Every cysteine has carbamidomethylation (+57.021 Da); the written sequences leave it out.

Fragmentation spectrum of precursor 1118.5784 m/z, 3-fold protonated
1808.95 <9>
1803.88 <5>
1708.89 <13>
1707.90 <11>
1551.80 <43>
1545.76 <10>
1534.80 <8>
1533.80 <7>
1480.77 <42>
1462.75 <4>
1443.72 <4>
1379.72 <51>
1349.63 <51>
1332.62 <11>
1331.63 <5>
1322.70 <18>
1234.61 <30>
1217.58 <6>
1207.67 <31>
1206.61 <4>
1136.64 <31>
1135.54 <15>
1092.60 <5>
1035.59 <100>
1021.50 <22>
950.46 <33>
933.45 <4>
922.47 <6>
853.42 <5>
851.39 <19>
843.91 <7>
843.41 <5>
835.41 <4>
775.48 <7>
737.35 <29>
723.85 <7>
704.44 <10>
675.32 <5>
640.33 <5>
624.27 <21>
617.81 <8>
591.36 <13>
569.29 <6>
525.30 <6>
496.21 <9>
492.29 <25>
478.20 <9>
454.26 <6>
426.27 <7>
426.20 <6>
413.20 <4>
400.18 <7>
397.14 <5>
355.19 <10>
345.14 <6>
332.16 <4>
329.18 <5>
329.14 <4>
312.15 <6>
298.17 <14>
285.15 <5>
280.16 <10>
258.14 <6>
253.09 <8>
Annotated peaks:
y9: 1035.59
b13: 1349.63
y13: 1379.72
y15: 1551.80
y14: 1480.77
b9: 950.46
y10: 1136.64
y11: 1207.67
b12: 1234.61
b7: 737.35
y4: 492.29
b10: 1021.50
b6: 624.27
b8: 851.39
y12: 1322.70
b11: 1135.54
int. PVT: 298.17
y5: 591.36
y17 M+1: 1708.89
b13-NH3: 1332.62
y17: 1707.90
int. PVTG: 355.19
y6: 704.44
int. PVT-H2O: 280.16
b15: 1545.76
b5: 496.21
b5-H2O: 478.20
y18: 1808.95
b2: 253.09
y15-H2O M+1: 1534.80
b12++: 617.81
y7: 775.48
int. ANVD: 400.18
b14++: 723.85
b17-NH3++: 843.91
y15-H2O: 1533.80
b12-NH3: 1217.58
int. VDP: 312.15
b8++: 426.20
a9: 922.47
int. VTG: 258.14
int. ATGD: 345.14
int. PVTGV: 454.26
int. NVA: 285.15
b4: 397.14
int. TGVA: 329.18
b13-H2O: 1331.63
b13++: 675.32
b17-H2O++: 843.41
a12: 1206.61
int. DPVT: 413.20
int. NVD: 329.14
y14-H2O: 1462.75
int. PYA: 332.16
Plausible peptides:
#1 DHGSVQINVANVDPVTGVATGDATPYALVGFLR, firm, 99%
PTMs: none
Error: +2.4 ppm
Bonds covered: 25 of 32
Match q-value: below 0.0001
From protein: 40S ribosomal protein S21 (PTTT1_LOCUS33654, A0A8J9SAC0)
Residues: 28-60
Taxon: Phaeodactylum tricornutum
Order not fixed by the main ion series: D1-H2, G3-S4, G17-V18, P25-Y26, G30-R33

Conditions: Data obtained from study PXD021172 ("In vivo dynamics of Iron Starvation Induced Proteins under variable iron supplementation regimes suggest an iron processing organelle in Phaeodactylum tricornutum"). The sample material stems from Phaeodactylum tricornutum. Protease for the digest: trypsin. The spectra were recorded on Q Exactive Plus.